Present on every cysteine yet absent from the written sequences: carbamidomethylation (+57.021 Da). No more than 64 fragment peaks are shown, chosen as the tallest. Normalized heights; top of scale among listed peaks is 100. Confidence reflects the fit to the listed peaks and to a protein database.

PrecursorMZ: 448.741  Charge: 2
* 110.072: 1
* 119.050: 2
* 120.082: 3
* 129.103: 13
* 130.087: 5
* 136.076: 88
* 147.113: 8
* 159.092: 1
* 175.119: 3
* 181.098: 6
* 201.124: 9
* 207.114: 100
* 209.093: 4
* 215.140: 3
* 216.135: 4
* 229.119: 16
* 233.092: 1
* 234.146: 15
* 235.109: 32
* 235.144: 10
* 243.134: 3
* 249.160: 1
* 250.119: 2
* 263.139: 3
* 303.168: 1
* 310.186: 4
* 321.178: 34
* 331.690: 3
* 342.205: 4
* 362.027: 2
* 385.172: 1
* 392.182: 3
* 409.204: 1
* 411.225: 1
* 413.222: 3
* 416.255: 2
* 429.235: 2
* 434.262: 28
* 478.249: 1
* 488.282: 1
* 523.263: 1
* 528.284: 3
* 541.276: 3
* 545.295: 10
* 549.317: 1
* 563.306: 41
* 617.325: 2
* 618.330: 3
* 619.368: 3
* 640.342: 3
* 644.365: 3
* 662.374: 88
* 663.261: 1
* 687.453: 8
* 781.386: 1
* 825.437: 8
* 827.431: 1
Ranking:
1) AYVEISSK [99%]
Modified residues: none
Taxon: Homo sapiens
Order not shown by the fragments: none
Fragment ions:
- 129.103: y1-H2O
- 130.087: y1-NH3
- 136.076: immonium Y
- 147.113: y1
- 201.124: int(IS)
- 207.114: a2
- 215.140: int(EI-CO)
- 216.135: y2-H2O
- 229.119: int(VE)
- 234.146: y2
- 235.109: b2
- 235.144: int(YV-CO)
- 243.134: int(EI)
- 263.139: int(YV)
- 303.168: y3-H2O
- 321.178: y3
- 331.690: y6++
- 342.205: int(VEI)
- 392.182: int(YVE)
- 413.222: y7++
- 416.255: y4-H2O
- 429.235: int(VEIS)
- 434.262: y4
- 545.295: y5-H2O
- 563.306: y5
- 644.365: y6-H2O
- 662.374: y6
- 825.437: y7

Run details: This sample is of Homo sapiens origin. Fragmentation was done with HCD.